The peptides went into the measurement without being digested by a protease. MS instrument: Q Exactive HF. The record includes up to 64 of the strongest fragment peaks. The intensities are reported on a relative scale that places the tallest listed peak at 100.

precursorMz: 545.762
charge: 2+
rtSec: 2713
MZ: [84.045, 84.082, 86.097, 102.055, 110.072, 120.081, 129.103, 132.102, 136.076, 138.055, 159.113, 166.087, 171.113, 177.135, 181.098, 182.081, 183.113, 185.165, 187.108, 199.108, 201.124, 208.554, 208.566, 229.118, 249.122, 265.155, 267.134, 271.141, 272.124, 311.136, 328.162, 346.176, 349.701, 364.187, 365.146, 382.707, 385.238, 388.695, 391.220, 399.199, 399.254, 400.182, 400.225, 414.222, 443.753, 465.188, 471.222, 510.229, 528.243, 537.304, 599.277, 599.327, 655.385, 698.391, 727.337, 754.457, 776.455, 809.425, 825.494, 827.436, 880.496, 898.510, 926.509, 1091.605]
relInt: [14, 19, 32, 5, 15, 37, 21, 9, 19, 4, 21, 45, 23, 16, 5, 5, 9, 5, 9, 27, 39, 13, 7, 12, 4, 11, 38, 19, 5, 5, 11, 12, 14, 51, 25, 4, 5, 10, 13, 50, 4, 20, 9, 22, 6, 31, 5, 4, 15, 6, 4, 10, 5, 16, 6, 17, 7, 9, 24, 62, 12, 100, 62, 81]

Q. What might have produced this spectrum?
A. {"AQAEAQQPTF": 0.99}

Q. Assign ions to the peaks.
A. 84.045 Imm-E-H2O | 102.055 Imm-E | 120.081 Imm-F | 166.087 y1 | 249.122 y2-H2O | 267.134 y2 | 271.141 b3 | 346.176 y3-H2O | 364.187 y3 | 400.182 b4 | 471.222 b5 | 599.277 b6 | 727.337 b7
Probable co-eluting peptide: GQRKEVEVF, 2+, precursor 546.30. Ions: 265.155 y2 | 599.327 b5 | 698.391 b6 | 827.436 b7 | 926.509 b8